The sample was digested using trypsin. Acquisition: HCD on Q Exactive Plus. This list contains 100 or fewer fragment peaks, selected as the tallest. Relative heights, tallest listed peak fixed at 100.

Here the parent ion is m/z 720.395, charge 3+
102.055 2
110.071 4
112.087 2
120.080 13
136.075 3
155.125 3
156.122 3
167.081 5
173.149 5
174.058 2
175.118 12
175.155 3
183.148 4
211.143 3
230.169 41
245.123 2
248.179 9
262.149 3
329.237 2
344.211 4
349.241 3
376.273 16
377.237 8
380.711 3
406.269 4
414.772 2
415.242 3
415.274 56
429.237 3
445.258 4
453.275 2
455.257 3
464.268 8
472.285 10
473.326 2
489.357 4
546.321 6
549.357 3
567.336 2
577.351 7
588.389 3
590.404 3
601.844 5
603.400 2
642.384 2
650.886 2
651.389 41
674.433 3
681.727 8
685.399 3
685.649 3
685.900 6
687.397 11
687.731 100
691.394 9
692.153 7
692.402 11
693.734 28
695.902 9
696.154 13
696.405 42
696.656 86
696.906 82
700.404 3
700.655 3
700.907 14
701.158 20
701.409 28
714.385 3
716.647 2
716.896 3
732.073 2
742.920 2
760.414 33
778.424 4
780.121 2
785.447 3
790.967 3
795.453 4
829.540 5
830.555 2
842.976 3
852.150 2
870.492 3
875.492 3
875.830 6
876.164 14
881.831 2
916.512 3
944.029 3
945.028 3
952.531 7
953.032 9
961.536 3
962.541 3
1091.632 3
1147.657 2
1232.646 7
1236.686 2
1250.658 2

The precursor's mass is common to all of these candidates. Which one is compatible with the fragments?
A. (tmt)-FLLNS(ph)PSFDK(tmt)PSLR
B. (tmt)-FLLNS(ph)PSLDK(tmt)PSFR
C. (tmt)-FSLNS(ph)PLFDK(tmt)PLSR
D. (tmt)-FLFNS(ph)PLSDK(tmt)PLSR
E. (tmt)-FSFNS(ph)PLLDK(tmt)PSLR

Candidate C, (tmt)-FSLNS(ph)PLFDK(tmt)PLSR.

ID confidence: 99%
Peak labels: 175.118 [y1] | 262.149 [y2] | 472.285 [y4] | 829.540 [y5] | 415.274 [y5²⁺] | 1091.632 [y7] | 546.321 [y7²⁺] | 651.389 [y9²⁺] | 377.237 [b1] | 464.268 [b2] | 577.351 [b3] | 691.394 [b4] | 245.123 [y2-NH3] | 455.257 [y4-NH3] | 406.269 [y5-H2O²⁺] | 642.384 [y9-H2O²⁺] | 685.900 [y10-H3PO4²⁺] | 742.920 [y11-H3PO4²⁺] | 842.976 [y13-H3PO4²⁺] | 760.414 [b5-H3PO4] | 1232.646 [b9-H3PO4] | 795.453 [b10-H3PO4²⁺] | 944.029 [b13-H3PO4²⁺] | 349.241 [a1] | 549.357 [a3] | 687.731 [precursor-H3PO4³⁺] | 714.385 [precursor-H2O³⁺] | 112.087 [imm R-NH3] | 120.080 [imm F] | 230.169 [cleaved tag]